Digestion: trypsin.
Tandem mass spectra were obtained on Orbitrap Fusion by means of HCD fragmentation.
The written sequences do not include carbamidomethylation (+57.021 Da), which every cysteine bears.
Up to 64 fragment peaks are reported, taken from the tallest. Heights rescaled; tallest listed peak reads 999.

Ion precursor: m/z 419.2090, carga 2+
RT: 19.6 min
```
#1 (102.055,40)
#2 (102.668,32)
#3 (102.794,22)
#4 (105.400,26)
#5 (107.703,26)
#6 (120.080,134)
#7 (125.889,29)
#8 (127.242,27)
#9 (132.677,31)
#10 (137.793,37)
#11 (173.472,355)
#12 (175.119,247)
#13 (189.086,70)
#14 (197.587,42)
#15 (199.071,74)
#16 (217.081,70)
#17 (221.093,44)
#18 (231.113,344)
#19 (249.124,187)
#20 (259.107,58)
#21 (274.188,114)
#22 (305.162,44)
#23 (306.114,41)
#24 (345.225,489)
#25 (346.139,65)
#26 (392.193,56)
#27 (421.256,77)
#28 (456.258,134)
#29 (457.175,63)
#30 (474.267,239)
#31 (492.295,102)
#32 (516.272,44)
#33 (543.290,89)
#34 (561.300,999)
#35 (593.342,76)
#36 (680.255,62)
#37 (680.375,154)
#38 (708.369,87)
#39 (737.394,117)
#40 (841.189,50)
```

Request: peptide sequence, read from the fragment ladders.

The precursor at m/z 419.2090, charge 2+, has a neutral mass of 836.403 Da.

y series | from C-terminus | start H2O + H+ (19.018):
y1 175.119: +156.101 = R
y2 274.188: +99.069 = V
y3 345.225: +71.037 = A
y4 474.267: +129.042 = E
y5 561.300: +87.033 = S
y6 708.369: +147.069 = F
Spacing between the final y ion and MH+: 129.04 = E

Spectrum assigned to EFSEAVR (calc. 836.403 Da).

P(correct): 0.99
Annotation: y1 175.119, y2 274.188, y3 345.225, y4 474.267, y5 561.300, y6 708.369, y4-H2O 456.258, y5-H2O 543.290, b2-H2O 259.107, b3-H2O 346.139, a1 102.055, a2 249.124, int(SE-CO) 189.086, int(SE-H2O) 199.071, int(SE) 217.081, imm(F) 120.080